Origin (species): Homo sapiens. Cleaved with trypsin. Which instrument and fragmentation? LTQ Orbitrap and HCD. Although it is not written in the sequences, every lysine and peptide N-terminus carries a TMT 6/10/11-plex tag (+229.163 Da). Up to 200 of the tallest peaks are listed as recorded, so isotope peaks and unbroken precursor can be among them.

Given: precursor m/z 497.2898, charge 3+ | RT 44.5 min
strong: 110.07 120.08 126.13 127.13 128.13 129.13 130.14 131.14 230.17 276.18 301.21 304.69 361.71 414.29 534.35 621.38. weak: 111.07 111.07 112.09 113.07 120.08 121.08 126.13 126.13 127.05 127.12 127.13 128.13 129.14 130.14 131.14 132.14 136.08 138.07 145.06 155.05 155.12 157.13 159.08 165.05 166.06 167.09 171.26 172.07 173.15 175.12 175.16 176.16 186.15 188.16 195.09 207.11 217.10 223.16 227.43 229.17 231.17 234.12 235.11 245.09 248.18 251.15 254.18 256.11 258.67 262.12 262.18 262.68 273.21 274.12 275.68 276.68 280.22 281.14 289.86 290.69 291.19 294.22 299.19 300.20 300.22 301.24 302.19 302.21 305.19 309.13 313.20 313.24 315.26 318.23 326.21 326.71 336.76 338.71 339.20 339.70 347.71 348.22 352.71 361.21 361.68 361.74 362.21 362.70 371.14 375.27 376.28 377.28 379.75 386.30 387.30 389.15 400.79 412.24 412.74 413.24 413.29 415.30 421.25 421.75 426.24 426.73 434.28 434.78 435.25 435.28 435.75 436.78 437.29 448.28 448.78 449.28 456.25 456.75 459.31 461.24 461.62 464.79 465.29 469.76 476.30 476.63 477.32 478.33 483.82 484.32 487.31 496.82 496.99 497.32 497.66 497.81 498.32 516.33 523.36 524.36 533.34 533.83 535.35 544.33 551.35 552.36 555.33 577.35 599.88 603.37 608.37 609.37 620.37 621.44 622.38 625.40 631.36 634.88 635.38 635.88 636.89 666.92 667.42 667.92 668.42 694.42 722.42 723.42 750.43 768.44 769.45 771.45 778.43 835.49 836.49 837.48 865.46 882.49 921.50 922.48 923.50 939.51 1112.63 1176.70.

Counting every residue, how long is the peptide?
Its length is 10 residues.

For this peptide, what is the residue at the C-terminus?
Lysine, written K.

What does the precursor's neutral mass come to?
Evaluating 3 × (m/z − 1.00728) gives 1488.848 Da.

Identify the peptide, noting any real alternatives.
AIHGNFSGTK
Confidence: 99%

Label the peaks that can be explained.
* 376.28 = y1+
* 477.32 = y2+
* 534.35 = y3+
* 621.38 = y4+
* 768.44 = y5+
* 882.49 = y6+
* 939.51 = y7+
* 301.21 = b1+
* 414.29 = b2+
* 551.35 = b3+
* 276.18 = b3++
* 608.37 = b4+
* 304.69 = b4++
* 722.42 = b5+
* 361.71 = b5++
* 435.25 = b6++
* 459.31 = y2-H2O+
* 516.33 = y3-H2O+
* 258.67 = y3-H2O++
* 603.37 = y4-H2O+
* 302.19 = y4-H2O++
* 750.43 = y5-H2O+
* 865.46 = y6-NH3+
* 921.50 = y7-H2O+
* 922.48 = y7-NH3+
* 533.34 = b3-H2O+
* 352.71 = b5-H2O++
* 426.24 = b6-H2O++
* 426.73 = b6-NH3++
* 469.76 = b7-H2O++
* 273.21 = a1+
* 386.30 = a2+
* 523.36 = a3+
* 694.42 = a5+
* 127.05 = internal-SG-H2O
* 145.06 = internal-SG
* 159.08 = internal-GT
* 167.09 = internal-HG-CO
* 172.07 = internal-GN
* 195.09 = internal-HG
* 207.11 = internal-FS-CO
* 217.10 = internal-FS-H2O
* 223.16 = internal-IH-CO
* 234.12 = internal-NF-CO
* 235.11 = internal-FS
* 251.15 = internal-IH
* 262.12 = internal-NF
* 309.13 = internal-HGN
* 110.07 = imm(H)
* 120.08 = imm(F)
* 230.17 = tag ion
* 126.13 = tag reporter
* 126.13 = tag reporter
* 126.13 = tag reporter
* 127.13 = tag reporter
* 127.13 = tag reporter
* 128.13 = tag reporter
* 128.13 = tag reporter
* 129.13 = tag reporter
* 129.14 = tag reporter
* 130.14 = tag reporter
* 130.14 = tag reporter
* 131.14 = tag reporter
* 131.14 = tag reporter
* 111.07 = imm(H) iso1
* 121.08 = imm(F) iso1
* 132.14 = tag reporter iso1
* 231.17 = tag ion iso1
* 276.68 = b3++ iso1
* 302.21 = b1+ iso1
* 305.19 = b4++ iso1
* 362.21 = b5++ iso1
* 377.28 = y1+ iso1
* 387.30 = a2+ iso1
* 415.30 = b2+ iso1
* 435.75 = b6++ iso1
* 478.33 = y2+ iso1
* 524.36 = a3+ iso1
* 535.35 = y3+ iso1
* 552.36 = b3+ iso1
* 609.37 = b4+ iso1
* 622.38 = y4+ iso1
* 723.42 = b5+ iso1
* 769.45 = y5+ iso1

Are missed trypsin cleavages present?
Missed cleavages: none.